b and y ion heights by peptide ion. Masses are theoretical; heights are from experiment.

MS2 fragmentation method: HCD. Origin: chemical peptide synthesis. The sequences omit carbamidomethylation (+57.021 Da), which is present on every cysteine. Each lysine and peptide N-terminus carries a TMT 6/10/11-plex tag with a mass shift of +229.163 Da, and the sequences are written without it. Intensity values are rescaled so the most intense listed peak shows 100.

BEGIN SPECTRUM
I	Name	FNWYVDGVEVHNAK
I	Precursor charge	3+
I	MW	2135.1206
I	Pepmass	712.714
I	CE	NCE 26
No. & peak_mz & rel. int. & label \\
1 & 349.711 & 97 & y4++ \\
2 & 376.276 & 27 & y1 \\
3 & 377.239 & 5 & b1 \\
4 & 399.245 & 55 & y5++ \\
5 & 447.313 & 44 & y2 \\
6 & 463.766 & 24 & y6++ \\
7 & 491.282 & 4 & b2 \\
8 & 513.301 & 5 & y7++ \\
9 & 541.811 & 100 & y8++ \\
10 & 561.356 & 96 & y3 \\
11 & 599.325 & 8 & y9++ \\
12 & 648.859 & 5 & y10++ \\
13 & 677.361 & 9 & b3 \\
14 & 698.415 & 94 & y4 \\
15 & 730.391 & 4 & y11++ \\
16 & 788.393 & 42 & b11++ \\
17 & 797.483 & 15 & y5 \\
18 & 840.424 & 13 & b4 \\
19 & 845.415 & 32 & b12++ \\
20 & 880.933 & 17 & b13++ \\
21 & 926.526 & 12 & y6 \\
22 & 939.493 & 13 & b5 \\
23 & 1054.520 & 28 & b6 \\
24 & 1111.541 & 15 & b7 \\
25 & 1210.609 & 11 & b8 \\
26 & 1339.652 & 17 & b9 \\
27 & 1438.720 & 13 & b10 \\
END SPECTRUM

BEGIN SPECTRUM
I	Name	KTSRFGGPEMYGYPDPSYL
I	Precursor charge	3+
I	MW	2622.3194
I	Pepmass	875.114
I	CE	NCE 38
No. & peak_mz & rel. int. & label \\
1 & 132.102 & 4 & y1 \\
2 & 294.218 & 2 & b1++ \\
3 & 295.165 & 45 & y2 \\
4 & 382.197 & 4 & y3 \\
5 & 466.308 & 5 & b4++ \\
6 & 479.250 & 30 & y4 \\
7 & 539.842 & 2 & b5++ \\
8 & 568.353 & 3 & b6++ \\
9 & 587.428 & 15 & b1 \\
10 & 596.864 & 6 & b7++ \\
11 & 709.911 & 67 & b9++ \\
12 & 775.432 & 38 & b10++ \\
13 & 856.963 & 31 & b11++ \\
14 & 885.474 & 100 & b12++ \\
15 & 967.006 & 30 & b13++ \\
16 & 1015.532 & 2 & b14++ \\
17 & 1073.046 & 50 & b15++ \\
18 & 1192.720 & 2 & b7 \\
19 & 1418.816 & 2 & b9 \\
END SPECTRUM

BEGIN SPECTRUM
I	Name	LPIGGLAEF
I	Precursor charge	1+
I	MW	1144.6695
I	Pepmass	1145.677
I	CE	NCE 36
No. & peak_mz & rel. int. & label \\
1 & 166.086 & 1 & y1 \\
2 & 295.129 & 1 & y2 \\
3 & 343.254 & 100 & b1 \\
4 & 366.166 & 2 & y3 \\
5 & 440.307 & 23 & b2 \\
6 & 553.391 & 20 & b3 \\
7 & 610.413 & 13 & b4 \\
8 & 667.434 & 30 & b5 \\
9 & 780.518 & 20 & b6 \\
10 & 803.430 & 10 & y8 \\
11 & 851.555 & 12 & b7 \\
12 & 980.598 & 7 & b8 \\
END SPECTRUM

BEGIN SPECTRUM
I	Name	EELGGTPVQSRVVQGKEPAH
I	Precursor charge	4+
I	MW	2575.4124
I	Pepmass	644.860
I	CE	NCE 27
No. & peak_mz & rel. int. & label \\
1 & 156.077 & 100 & y1 \\
2 & 227.114 & 12 & y2 \\
3 & 324.167 & 12 & y3 \\
4 & 359.213 & 3 & b1 \\
5 & 434.248 & 6 & y6++ \\
6 & 488.255 & 9 & b2 \\
7 & 587.670 & 27 & y14+++ \\
8 & 601.339 & 9 & b3 \\
9 & 621.353 & 6 & y15+++ \\
10 & 658.361 & 6 & b4 \\
11 & 659.367 & 3 & y17+++ \\
12 & 715.382 & 15 & b5 \\
13 & 718.912 & 6 & y11++ \\
14 & 751.758 & 27 & b17+++ \\
15 & 782.941 & 9 & y12++ \\
16 & 784.109 & 27 & b18+++ \\
17 & 791.444 & 3 & b13++ \\
18 & 807.788 & 67 & b19+++ \\
19 & 816.430 & 18 & b6 \\
20 & 832.476 & 9 & y13++ \\
21 & 881.002 & 24 & y14++ \\
END SPECTRUM

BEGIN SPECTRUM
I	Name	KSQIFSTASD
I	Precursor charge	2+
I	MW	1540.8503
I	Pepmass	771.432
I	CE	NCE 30
No. & peak_mz & rel. int. & label \\
1 & 134.045 & 2 & y1 \\
2 & 221.077 & 16 & y2 \\
3 & 292.114 & 6 & y3 \\
4 & 393.162 & 4 & y4 \\
5 & 480.194 & 3 & y5 \\
6 & 531.839 & 56 & b5++ \\
7 & 575.355 & 60 & b6++ \\
8 & 587.428 & 7 & b1 \\
9 & 625.879 & 90 & b7++ \\
10 & 627.262 & 4 & y6 \\
11 & 661.398 & 100 & b8++ \\
12 & 674.460 & 3 & b2 \\
13 & 704.914 & 56 & b9++ \\
14 & 802.519 & 10 & b3 \\
15 & 915.603 & 15 & b4 \\
16 & 1062.671 & 10 & b5 \\
17 & 1149.703 & 8 & b6 \\
18 & 1321.788 & 2 & b8 \\
END SPECTRUM

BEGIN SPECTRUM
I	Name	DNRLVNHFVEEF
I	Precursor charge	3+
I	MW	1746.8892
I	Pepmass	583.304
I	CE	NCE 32
No. & peak_mz & rel. int. & label \\
1 & 166.086 & 31 & y1 \\
2 & 295.129 & 2 & y2 \\
3 & 345.197 & 18 & b1 \\
4 & 424.171 & 3 & y3 \\
5 & 471.272 & 7 & b6++ \\
6 & 539.801 & 100 & b7++ \\
7 & 613.336 & 62 & b8++ \\
8 & 662.870 & 39 & b9++ \\
9 & 702.357 & 2 & y11++ \\
10 & 727.391 & 43 & b10++ \\
11 & 791.912 & 22 & b11++ \\
12 & 941.537 & 1 & b6 \\
END SPECTRUM

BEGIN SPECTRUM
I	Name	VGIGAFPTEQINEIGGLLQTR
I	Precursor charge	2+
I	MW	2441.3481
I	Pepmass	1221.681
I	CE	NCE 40
No. & peak_mz & rel. int. & label \\
1 & 175.119 & 23 & y1 \\
2 & 276.167 & 7 & y2 \\
3 & 329.239 & 54 & b1 \\
4 & 386.260 & 94 & b2 \\
5 & 404.225 & 7 & y3 \\
6 & 499.344 & 46 & b3 \\
7 & 517.309 & 9 & y4 \\
8 & 556.366 & 84 & b4 \\
9 & 627.403 & 100 & b5 \\
10 & 630.393 & 6 & y5 \\
11 & 687.415 & 9 & y6 \\
12 & 744.436 & 30 & y7 \\
13 & 774.471 & 73 & b6 \\
14 & 857.520 & 39 & y8 \\
15 & 871.524 & 2 & b7 \\
16 & 972.572 & 8 & b8 \\
17 & 986.563 & 12 & y9 \\
18 & 1100.606 & 24 & y10 \\
19 & 1101.614 & 19 & b9 \\
20 & 1213.690 & 18 & y11 \\
21 & 1229.673 & 16 & b10 \\
22 & 1341.749 & 26 & y12 \\
23 & 1342.757 & 16 & b11 \\
24 & 1456.800 & 4 & b12 \\
25 & 1470.791 & 11 & y13 \\
26 & 1571.839 & 9 & y14 \\
27 & 1585.842 & 6 & b13 \\
28 & 1668.891 & 76 & y15 \\
29 & 1698.926 & 2 & b14 \\
30 & 1815.960 & 16 & y16 \\
31 & 1886.997 & 7 & y17 \\
32 & 1944.019 & 17 & y18 \\
END SPECTRUM

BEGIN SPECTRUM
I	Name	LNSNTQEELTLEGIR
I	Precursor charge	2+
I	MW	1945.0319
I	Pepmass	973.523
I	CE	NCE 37
No. & peak_mz & rel. int. & label \\
1 & 175.119 & 79 & y1 \\
2 & 288.203 & 6 & y2 \\
3 & 343.254 & 72 & b1 \\
4 & 345.224 & 100 & y3 \\
5 & 457.297 & 41 & b2 \\
6 & 474.267 & 15 & y4 \\
7 & 544.329 & 22 & b3 \\
8 & 587.351 & 17 & y5 \\
9 & 658.372 & 35 & b4 \\
10 & 688.399 & 19 & y6 \\
11 & 759.420 & 30 & b5 \\
12 & 801.483 & 40 & y7 \\
13 & 887.478 & 33 & b6 \\
14 & 930.525 & 31 & y8 \\
15 & 1016.521 & 33 & b7 \\
16 & 1059.568 & 17 & y9 \\
17 & 1145.564 & 47 & b8 \\
18 & 1187.627 & 16 & y10 \\
19 & 1258.648 & 19 & b9 \\
20 & 1288.674 & 21 & y11 \\
21 & 1359.695 & 13 & b10 \\
22 & 1402.717 & 12 & y12 \\
23 & 1472.779 & 6 & b11 \\
24 & 1489.749 & 21 & y13 \\
25 & 1601.822 & 6 & b12 \\
26 & 1603.792 & 30 & y14 \\
27 & 1658.844 & 3 & b13 \\
28 & 1771.927 & 10 & b14 \\
END SPECTRUM

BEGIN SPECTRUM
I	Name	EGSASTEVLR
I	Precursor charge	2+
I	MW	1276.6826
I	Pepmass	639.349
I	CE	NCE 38
No. & peak_mz & rel. int. & label \\
1 & 175.119 & 100 & y1 \\
2 & 288.203 & 7 & y2 \\
3 & 359.213 & 31 & b1 \\
4 & 387.271 & 34 & y3 \\
5 & 416.234 & 7 & b2 \\
6 & 503.266 & 10 & b3 \\
7 & 516.314 & 3 & y4 \\
8 & 574.303 & 13 & b4 \\
9 & 661.335 & 12 & b5 \\
10 & 704.394 & 6 & y6 \\
11 & 762.383 & 12 & b6 \\
12 & 775.431 & 5 & y7 \\
13 & 862.463 & 4 & y8 \\
14 & 891.426 & 49 & b7 \\
15 & 919.484 & 23 & y9 \\
16 & 990.494 & 22 & b8 \\
17 & 1103.578 & 10 & b9 \\
END SPECTRUM